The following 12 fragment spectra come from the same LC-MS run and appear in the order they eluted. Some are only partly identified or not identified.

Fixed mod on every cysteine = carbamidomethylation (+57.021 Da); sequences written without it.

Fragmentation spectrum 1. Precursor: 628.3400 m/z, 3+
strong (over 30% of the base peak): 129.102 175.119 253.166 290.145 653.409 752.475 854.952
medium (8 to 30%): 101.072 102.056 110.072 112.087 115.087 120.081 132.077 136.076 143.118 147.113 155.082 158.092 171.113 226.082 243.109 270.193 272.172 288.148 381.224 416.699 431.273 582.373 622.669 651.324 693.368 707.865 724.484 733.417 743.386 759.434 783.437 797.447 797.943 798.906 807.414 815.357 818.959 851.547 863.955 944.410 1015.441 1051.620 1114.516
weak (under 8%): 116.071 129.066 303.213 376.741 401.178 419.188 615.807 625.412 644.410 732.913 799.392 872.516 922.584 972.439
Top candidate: LRQALAVVAEQEREDR
Certainty: 99%
Other candidates: nothing close
Modified residues: none; Order not shown by the fragments: L1-R2, Q11-E12
Labelled peaks: y1 (175.119) | y2 (290.145) | y3 (419.188) | y4++ (288.148) | y6++ (416.699) | y10++ (615.807) | y11++ (651.324) | y12++ (707.865) | y13++ (743.386) | y14++ (807.414) | b2 (270.193) | b5 (582.373) | b6 (653.409) | b7 (752.475) | b7++ (376.741) | b8 (851.547) | b9 (922.584) | b10 (1051.620) | b13++ (732.913) | b14++ (797.447) | b15++ (854.952) | y1-NH3 (158.092) | y3-H2O (401.178) | y6-NH3 (815.357) | y7-NH3 (944.410) | y8-NH3 (1015.441) | y9-NH3 (1114.516) | y14-NH3++ (798.906) | b2-NH3 (253.166) | b3-NH3 (381.224) | a6 (625.412) | a7 (724.484) | p-NH3+++ (622.669) | AV-CO internal (143.118) | AV internal (171.113) | imm(Q) (101.072) | imm(E) (102.056) | imm(R-NH3) (112.087) | b13++ isotope (733.417) | b14++ isotope (797.943)

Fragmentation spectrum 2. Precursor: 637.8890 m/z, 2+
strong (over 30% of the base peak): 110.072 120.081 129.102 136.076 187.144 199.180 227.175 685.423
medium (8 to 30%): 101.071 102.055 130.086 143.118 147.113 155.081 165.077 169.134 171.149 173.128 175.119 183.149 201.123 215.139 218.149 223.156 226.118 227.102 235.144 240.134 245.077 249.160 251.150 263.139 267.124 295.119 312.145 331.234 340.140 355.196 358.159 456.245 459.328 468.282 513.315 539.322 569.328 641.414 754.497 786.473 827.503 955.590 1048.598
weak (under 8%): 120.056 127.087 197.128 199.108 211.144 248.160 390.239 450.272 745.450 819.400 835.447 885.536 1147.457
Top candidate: LIYVTPEKIAK
Certainty: 99%
Other candidates: nothing close
Modified residues: none; Order not shown by the fragments: P6-E7
Labelled peaks: y1 (147.113) | y2 (218.149) | y3 (331.234) | y4 (459.328) | y6 (685.423) | y7 (786.473) | y8 (885.536) | y9 (1048.598) | b2 (227.175) | b3 (390.239) | y1-H2O (129.102) | y1-NH3 (130.086) | y2-NH3 (201.123) | a2 (199.180) | PEK internal (355.196) | TPEK internal (456.245) | PEKI internal (468.282) | PEKIA internal (539.322) | imm(E) (102.055) | imm(Y) (136.076)

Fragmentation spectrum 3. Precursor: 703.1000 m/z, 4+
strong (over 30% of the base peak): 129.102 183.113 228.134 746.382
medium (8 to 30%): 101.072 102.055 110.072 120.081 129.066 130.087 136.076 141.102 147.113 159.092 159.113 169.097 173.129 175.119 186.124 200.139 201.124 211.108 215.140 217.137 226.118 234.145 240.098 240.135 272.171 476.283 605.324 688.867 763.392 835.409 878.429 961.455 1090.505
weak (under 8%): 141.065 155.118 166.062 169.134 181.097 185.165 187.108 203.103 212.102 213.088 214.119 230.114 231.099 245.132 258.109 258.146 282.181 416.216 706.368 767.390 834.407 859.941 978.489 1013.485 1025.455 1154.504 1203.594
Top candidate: LNVTEQEKIDKLMIEM[Oxidation]DGTENKSK
Certainty: 90%
Other candidates: nothing close
Modified residues: oxidation on M16; Order not shown by the fragments: L1-N2, V3-I14, N21-K22
Labelled peaks: y1 (147.113) | y2 (234.145) | y4 (476.283) | y5 (605.324) | y6 (706.368) | y7 (763.392) | y8 (878.429) | y9 (1025.455) | y10 (1154.504) | b2 (228.134) | y1-H2O (129.102) | y1-NH3 (130.087) | y9-CH4SO (961.455) | y10-CH4SO (1090.505) | b2-NH3 (211.108) | a2 (200.139) | imm(Q) (101.072) | imm(E) (102.055)

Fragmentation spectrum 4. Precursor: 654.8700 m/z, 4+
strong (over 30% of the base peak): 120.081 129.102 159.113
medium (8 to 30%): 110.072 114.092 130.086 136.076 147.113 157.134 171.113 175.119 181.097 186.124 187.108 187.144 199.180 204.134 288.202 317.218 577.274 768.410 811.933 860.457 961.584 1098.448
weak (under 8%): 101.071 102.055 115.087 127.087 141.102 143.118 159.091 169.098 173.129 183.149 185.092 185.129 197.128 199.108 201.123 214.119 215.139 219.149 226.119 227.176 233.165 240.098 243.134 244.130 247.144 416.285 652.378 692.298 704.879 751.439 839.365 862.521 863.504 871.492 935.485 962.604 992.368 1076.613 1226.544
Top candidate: SVDGPIRLPIVDKYKDM[Oxidation]GTVVLGK
Certainty: 90%
Other candidates: nothing close
Modified residues: oxidation on M17; Order not shown by the fragments: S1-V2, D3-K15, D16-V20
Labelled peaks: y1 (147.113) | y2 (204.134) | y3 (317.218) | y3++ (159.113) | y4 (416.285) | y9 (935.485) | b2 (187.108) | y1-H2O (129.102) | y1-NH3 (130.086) | y2-H2O (186.124) | y9-CH4SO (871.492) | b2-H2O (169.098) | imm(Y) (136.076)

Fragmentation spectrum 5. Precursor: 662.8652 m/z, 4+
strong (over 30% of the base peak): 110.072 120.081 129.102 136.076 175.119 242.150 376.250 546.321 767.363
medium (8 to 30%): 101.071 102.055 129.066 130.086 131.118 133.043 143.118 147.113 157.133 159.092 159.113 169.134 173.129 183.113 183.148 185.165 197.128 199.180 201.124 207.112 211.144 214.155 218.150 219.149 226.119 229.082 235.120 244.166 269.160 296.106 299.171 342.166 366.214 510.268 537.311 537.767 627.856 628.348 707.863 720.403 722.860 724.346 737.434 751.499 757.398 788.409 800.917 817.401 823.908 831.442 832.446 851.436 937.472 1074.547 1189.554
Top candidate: QLERPLPLTSVCYPQDLPRPLR
Certainty: 90%
Other candidates: nothing close
Modified residues: only the fixed ones; Order not shown by the fragments: Q1-L2, E3-L6, P7-L8, P14-D16, L17-L21
Labelled peaks: y1 (175.119) | y6 (751.499) | y6++ (376.250) | y9++ (546.321) | y10++ (627.856) | y11++ (707.863) | y12++ (757.398) | y13++ (800.917) | y14++ (851.436) | b2 (242.150) | b6 (737.434) | y9-H2O++ (537.311) | b4-NH3 (510.268) | b6-NH3 (720.403) | a1 (101.071) | a2 (214.155) | imm(E) (102.055) | imm(C(cam)) (133.043) | imm(Y) (136.076)

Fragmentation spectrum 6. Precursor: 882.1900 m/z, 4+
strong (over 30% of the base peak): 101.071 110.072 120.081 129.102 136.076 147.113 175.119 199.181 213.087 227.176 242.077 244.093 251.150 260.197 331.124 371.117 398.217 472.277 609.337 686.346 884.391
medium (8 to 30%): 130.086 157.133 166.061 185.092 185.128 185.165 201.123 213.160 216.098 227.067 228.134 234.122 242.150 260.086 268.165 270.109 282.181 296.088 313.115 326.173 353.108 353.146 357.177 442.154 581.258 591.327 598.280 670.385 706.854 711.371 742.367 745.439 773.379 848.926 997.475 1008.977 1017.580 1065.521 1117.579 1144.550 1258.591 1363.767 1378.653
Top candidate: LLQDSGAPDGTLNIIHGQHEAVNFICDHPDIK at M+1
Certainty: 85%
Other candidates: nothing close
Modified residues: only the fixed ones; Order not shown by the fragments: Q3-I14, H16-V22, C26-D27, P29-D30
Labelled peaks: y1 (147.113) | y2 (260.197) | y4 (472.277) | y5 (609.337) | y7 (884.391) | y8 (997.475) | y9 (1144.550) | y10 (1258.591) | y17++ (1008.977) | y18++ (1065.521) | b2 (227.176) | y1-H2O (129.102) | y1-NH3 (130.086) | y5-H2O (591.327) | a2 (199.181) | SGA internal (216.098) | DSG-H2O internal (242.077) | DSG internal (260.086) | PDG internal (270.109) | QDS-H2O internal (313.115) | PDI internal (326.173) | QDS internal (331.124) | LQD internal (357.177) | PDGTLN internal (598.280) | imm(Q) (101.071) | imm(H) (110.072) | imm(F) (120.081)

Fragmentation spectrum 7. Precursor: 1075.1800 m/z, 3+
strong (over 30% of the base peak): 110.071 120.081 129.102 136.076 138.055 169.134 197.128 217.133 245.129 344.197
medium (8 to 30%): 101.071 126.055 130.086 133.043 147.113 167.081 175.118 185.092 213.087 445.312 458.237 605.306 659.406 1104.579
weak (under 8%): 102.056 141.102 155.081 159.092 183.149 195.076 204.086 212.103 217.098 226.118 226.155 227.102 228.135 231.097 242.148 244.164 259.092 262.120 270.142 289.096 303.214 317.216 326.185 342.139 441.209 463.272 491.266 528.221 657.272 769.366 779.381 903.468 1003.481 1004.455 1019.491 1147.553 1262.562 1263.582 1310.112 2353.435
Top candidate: FPVFNPATEEELCQVEEGDKEDVDKAVK at M+1
Certainty: 90%
Other candidates: nothing close
Modified residues: only the fixed ones; Order not shown by the fragments: F1-P2, P6-E9, E10-K20, E21-D22, V23-D24, A26-V27
Labelled peaks: y1 (147.113) | y3 (317.216) | y4 (445.312) | y6 (659.406) | y8 (903.468) | b2 (245.129) | b3 (344.197) | b4 (491.266) | b5 (605.306) | b9 (1003.481) | y1-H2O (129.102) | y1-NH3 (130.086) | b3-H2O (326.185) | a2 (217.133) | a4 (463.272) | PAT internal (270.142) | PVFN internal (458.237) | PATEEE internal (657.272) | imm(Q) (101.071) | imm(E) (102.056) | imm(F) (120.081) | imm(C(cam)) (133.043)

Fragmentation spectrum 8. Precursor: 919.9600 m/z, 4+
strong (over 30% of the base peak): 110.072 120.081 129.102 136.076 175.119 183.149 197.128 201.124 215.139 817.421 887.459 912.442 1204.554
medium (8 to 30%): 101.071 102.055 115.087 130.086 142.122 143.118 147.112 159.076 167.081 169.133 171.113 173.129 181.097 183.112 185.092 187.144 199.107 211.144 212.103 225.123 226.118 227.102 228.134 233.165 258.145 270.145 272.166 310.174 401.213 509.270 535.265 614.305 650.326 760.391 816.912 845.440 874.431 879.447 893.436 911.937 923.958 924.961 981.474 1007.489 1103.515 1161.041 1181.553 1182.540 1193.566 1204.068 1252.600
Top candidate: EIGNLLHPSVPISNDEDVDNKVERIWGDCTVR
Certainty: 90%
Other candidates: nothing close
Modified residues: only the fixed ones; Order not shown by the fragments: E1-I12, S13-N14, D15-E16, N20-D28, C29-V31
Labelled peaks: y1 (175.119) | y4 (535.265) | y13++ (816.912) | y14++ (874.431) | y15++ (923.958) | y16++ (981.474) | y18++ (1103.515) | y20++ (1204.068) | b2-H2O (225.123) | b5-H2O (509.270) | b7-NH3 (760.391) | a1 (102.055) | a2 (215.139) | a3 (272.166) | imm(H) (110.072) | y13++ isotope (817.421)

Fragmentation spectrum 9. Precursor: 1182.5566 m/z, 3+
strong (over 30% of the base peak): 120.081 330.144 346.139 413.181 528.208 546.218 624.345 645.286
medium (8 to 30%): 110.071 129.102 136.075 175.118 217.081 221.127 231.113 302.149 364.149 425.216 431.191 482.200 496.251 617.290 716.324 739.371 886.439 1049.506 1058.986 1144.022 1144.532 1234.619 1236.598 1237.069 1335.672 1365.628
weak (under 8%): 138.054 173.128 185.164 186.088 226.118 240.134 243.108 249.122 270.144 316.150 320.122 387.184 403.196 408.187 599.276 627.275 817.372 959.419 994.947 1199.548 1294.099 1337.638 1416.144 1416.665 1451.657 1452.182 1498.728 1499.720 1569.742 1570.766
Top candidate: [Gln->pyro-Glu]-QAFTDVATGSLGQGLGAACGMAYTGKYFDKASYR
Certainty: 99%
Other candidates: nothing close
Modified residues: cyclisation to pyroglutamate on the N-terminus; Order not shown by the fragments: Q1-F3, G9-Q13, G14-L15, G16-A17, A18-A22, G25-K26, S32-Y33
Labelled peaks: y1 (175.118) | y3 (425.216) | y4 (496.251) | y5 (624.345) | y6 (739.371) | y7 (886.439) | y8 (1049.506) | y10 (1234.619) | y11 (1335.672) | y12 (1498.728) | y17++ (994.947) | y19++ (1058.986) | y21++ (1144.022) | b3 (330.144) | b4 (431.191) | b5 (546.218) | b6 (645.286) | b7 (716.324) | b8 (817.372) | y3-NH3 (408.187) | y22-NH3++ (1199.548) | b4-H2O (413.181) | b5-H2O (528.208) | b6-H2O (627.275) | a3 (302.149) | a4 (403.196) | a6 (617.290) | GQ internal (186.088) | TD internal (217.081) | FT-CO internal (221.127) | FT-H2O internal (231.113) | GQG internal (243.108) | FT internal (249.122) | TDV internal (316.150) | FTD-H2O internal (346.139) | FTD internal (364.149) | TDVA internal (387.184) | imm(F) (120.081) | imm(Y) (136.075) | y21++ isotope (1144.532) | y12 isotope (1499.720)

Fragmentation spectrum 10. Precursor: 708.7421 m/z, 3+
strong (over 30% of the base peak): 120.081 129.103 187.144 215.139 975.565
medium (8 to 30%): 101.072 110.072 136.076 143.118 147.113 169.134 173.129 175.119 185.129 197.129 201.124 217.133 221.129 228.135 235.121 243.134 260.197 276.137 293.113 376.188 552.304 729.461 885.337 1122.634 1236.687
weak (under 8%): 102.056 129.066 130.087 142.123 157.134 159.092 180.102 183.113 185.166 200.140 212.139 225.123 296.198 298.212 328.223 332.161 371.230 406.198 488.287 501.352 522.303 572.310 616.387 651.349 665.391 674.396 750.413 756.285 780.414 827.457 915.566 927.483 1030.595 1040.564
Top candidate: TILALM[Oxidation]KTPVLFDIYEIK
Certainty: 99%
Other candidates: nothing close
Modified residues: oxidation on M6; Order not shown by the fragments: T1-I2, A4-T8, P9-V10, Y15-E16
Labelled peaks: y1 (147.113) | y2 (260.197) | y4 (552.304) | y5 (665.391) | y6 (780.414) | y7 (927.483) | y8 (1040.564) | y10 (1236.687) | b2 (215.139) | b3 (328.223) | y1-H2O (129.103) | y1-NH3 (130.087) | y3-H2O (371.230) | b2-H2O (197.129) | a2 (187.144) | LA-CO internal (157.134) | LA internal (185.129) | EI-H2O internal (225.123) | EI internal (243.134) | M[Oxidation]K internal (276.137) | YE internal (293.113) | ILA internal (298.212) | ALM[Oxidation] internal (332.161) | LFD internal (376.188) | IYE internal (406.198) | PVLFD internal (572.310) | imm(E) (102.056) | imm(F) (120.081) | imm(Y) (136.076)

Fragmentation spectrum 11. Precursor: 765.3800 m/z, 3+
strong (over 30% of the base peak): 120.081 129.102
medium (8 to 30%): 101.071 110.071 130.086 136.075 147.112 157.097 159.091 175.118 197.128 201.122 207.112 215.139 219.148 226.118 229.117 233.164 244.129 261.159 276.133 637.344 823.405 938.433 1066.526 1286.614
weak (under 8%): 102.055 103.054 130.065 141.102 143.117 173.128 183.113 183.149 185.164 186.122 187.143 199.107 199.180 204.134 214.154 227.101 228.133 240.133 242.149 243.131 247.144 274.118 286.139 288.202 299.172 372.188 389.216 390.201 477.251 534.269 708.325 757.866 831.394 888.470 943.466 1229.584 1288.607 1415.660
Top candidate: VGSFQLFVEGYKDADYWLR at M+1
Certainty: 85%
Other candidates: nothing close
Modified residues: none; Order not shown by the fragments: V1-G2, F4-L6, A14-D15, Y16-W17
Labelled peaks: y1 (175.118) | y2 (288.202) | y4 (637.344) | y6 (823.405) | y7 (938.433) | y8 (1066.526) | y9 (1229.584) | y10 (1286.614) | y11 (1415.660) | y11++ (708.325) | y12++ (757.866) | y13++ (831.394) | b2 (157.097) | b3 (244.129) | b3-H2O (226.118) | a2 (129.102) | VE-CO internal (201.122) | QL-CO internal (214.154) | FV-CO internal (219.148) | VE internal (229.117) | LF-CO internal (233.164) | QL internal (242.149) | FV internal (247.144) | LF internal (261.159) | FQ internal (276.133) | VEG internal (286.139) | FQL internal (389.216) | imm(Q) (101.071) | imm(E) (102.055) | imm(F) (120.081) | imm(Y) (136.075) | imm(W) (159.091)

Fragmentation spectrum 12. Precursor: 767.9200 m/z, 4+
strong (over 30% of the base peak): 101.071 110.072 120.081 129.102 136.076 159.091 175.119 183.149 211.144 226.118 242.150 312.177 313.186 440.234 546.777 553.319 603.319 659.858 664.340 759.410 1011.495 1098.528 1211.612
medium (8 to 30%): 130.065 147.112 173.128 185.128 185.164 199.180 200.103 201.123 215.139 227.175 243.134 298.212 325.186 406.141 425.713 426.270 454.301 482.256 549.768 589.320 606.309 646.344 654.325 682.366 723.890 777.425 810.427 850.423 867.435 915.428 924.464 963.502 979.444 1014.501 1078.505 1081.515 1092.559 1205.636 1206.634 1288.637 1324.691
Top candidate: IPQVTTHWLEILQ[Deamidated]ALLLSSNQELQHR
Certainty: 60%
Other candidates: IPQVTTHWLEILQALLLSSNQELQHR at M+1 [40%]
Deamidation and a 13C precursor both add about 1 Da.
Labelled peaks, assuming the first: y1 (175.119) | y2 (312.177) | y3 (440.234) | y4 (553.319) | y5 (682.366) | y6 (810.427) | y7 (924.464) | y8 (1011.495) | y9 (1098.528) | y9++ (549.768) | y10 (1211.612) | y10++ (606.309) | y11 (1324.691) | b2 (211.144) | b7 (777.425) | b8 (963.502) | b8++ (482.256) | b10 (1205.636) | b10++ (603.319) | b11++ (659.858) | y20-NH3++ (1206.634) | b7-H2O (759.410) | a2 (183.149) | VT-CO internal (173.128) | AL internal (185.128) | IL-CO internal (199.180) | VT internal (201.123) | LE-CO internal (215.139) | PQ internal (226.118) | IL internal (227.175) | LQ internal (242.150) | LE internal (243.134) | ALL internal (298.212) | PQV internal (325.186) | PQVTTH internal (664.340) | imm(Q) (101.071) | imm(H) (110.072) | imm(W) (159.091)

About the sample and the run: Sample organism: Homo sapiens. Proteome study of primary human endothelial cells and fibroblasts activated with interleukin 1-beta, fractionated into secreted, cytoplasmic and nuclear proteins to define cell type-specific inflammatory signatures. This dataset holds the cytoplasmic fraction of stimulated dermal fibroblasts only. Sample details: material: primary fibroblasts; treatment: interleukin 1-beta; extract: cytoplasmic fraction; method: Q Exactive, data-dependent, label-free. Protease used: trypsin. Fragmentation type: HCD.